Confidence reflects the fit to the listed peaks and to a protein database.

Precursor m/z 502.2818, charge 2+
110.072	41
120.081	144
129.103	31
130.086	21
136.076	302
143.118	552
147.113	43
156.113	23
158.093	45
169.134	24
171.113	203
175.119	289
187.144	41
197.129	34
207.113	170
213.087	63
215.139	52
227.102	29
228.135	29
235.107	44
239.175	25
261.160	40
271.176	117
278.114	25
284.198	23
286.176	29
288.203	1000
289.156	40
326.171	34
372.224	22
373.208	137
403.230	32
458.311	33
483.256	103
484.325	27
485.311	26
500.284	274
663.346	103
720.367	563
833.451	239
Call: GIIGYPDLR
Probability correct: 99%
Molecular formula: C46H74N12O13; Calculated monoisotopic mass: 1002.5498 Da; Share of listed intensity explained: 78%; Cleavages seen: 7 of 8; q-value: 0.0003; Order not shown by the fragments: G1-I2
Identified fragments: imm. Y 136.076, a_2 143.118, y_1-NH3 158.093, b_2 171.113, y_1 175.119, int(PD) 213.087, y_2-NH3 271.176, b_3 284.198, y_2 288.203, int(PDL) 326.171, y_3 403.230, y_4-NH3 483.256, y_4 500.284, y_5 663.346, y_6 720.367, y_7 833.451

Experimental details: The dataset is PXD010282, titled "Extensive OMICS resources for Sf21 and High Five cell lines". Species listed for the study: Spodoptera frugiperda and Trichoplusia ni. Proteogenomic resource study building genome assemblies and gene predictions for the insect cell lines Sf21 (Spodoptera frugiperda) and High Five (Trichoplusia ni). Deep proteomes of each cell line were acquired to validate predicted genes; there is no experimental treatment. Experimental condition: strain: Sf21; material: cells; extract: tryptic peptides, high pH reversed-phase prefractionated; method: MaxQuant Andromeda peak list, HCD FTMS. Enzyme used for proteolysis: trypsin. Multiply charged fragments may be listed at their singly charged m/z, since the data were charge-deconvoluted.